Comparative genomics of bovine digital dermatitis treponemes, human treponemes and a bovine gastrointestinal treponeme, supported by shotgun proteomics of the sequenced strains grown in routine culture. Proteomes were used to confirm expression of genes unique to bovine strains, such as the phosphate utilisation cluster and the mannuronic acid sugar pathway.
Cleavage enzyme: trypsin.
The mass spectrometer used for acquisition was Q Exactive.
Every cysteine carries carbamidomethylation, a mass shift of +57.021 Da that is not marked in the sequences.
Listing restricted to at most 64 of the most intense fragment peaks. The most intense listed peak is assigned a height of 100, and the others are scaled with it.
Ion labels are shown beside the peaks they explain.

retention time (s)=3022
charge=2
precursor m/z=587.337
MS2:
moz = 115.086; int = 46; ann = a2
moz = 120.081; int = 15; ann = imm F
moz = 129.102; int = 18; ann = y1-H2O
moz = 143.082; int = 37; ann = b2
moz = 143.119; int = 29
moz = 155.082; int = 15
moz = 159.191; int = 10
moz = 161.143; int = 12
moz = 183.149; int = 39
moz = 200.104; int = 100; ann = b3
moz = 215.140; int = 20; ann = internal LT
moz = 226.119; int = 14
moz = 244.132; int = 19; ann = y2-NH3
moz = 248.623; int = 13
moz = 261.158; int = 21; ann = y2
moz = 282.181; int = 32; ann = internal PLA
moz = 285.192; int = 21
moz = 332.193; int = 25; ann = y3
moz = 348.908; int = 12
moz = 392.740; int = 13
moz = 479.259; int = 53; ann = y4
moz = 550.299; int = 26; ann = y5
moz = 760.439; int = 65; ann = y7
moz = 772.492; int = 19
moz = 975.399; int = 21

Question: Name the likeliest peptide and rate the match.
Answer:
1. AAGLTPLAFANK (high, 99%)